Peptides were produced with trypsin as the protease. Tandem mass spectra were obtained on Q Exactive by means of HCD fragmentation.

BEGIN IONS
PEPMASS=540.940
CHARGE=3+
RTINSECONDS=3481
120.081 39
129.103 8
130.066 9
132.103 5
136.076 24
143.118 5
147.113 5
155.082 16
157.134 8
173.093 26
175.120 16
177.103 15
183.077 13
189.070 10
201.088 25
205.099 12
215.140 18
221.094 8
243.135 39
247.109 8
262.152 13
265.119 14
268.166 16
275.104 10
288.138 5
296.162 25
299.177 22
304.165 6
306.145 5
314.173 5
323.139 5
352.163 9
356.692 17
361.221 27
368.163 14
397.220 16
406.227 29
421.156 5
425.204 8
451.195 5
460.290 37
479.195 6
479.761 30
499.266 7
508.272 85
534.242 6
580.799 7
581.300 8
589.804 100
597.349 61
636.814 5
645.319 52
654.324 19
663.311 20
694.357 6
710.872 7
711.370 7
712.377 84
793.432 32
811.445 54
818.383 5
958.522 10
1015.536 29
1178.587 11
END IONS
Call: EALEYGFVDHVVSR - very strong, 99%
Explained intensity: 84%; Measured neutral mass: 1619.798 Da; Stretches of unproven order: E1-A2
Ion assignments: 120.081 -> imm F | 136.076 -> imm Y | 173.093 -> a2 | 175.120 -> y1 | 177.103 -> GF-CO internal | 183.077 -> b2-H2O | 201.088 -> b2 | 205.099 -> GF internal | 215.140 -> LE-CO internal | 221.094 -> YG internal | 243.135 -> LE internal | 262.152 -> y2 | 296.162 -> b3-H2O | 299.177 -> y5++ | 304.165 -> GFV internal | 314.173 -> b3 | 352.163 -> VDH internal | 356.692 -> y6++ | 361.221 -> y3 | 368.163 -> YGF internal | 397.220 -> y7-H2O++ | 406.227 -> y7++ | 425.204 -> b4-H2O | 460.290 -> y4 | 479.761 -> y8++ | 499.266 -> y9-H2O++ | 508.272 -> y9++ | 580.799 -> y10-H2O++ | 581.300 -> y10-H2O++ 13C | 589.804 -> y10++ | 597.349 -> y5 | 645.319 -> y11-H2O++ | 654.324 -> y11++ | 710.872 -> y12++ | 711.370 -> y12++ 13C | 712.377 -> y6 | 793.432 -> y7-H2O | 811.445 -> y7 | 958.522 -> y8 | 1015.536 -> y9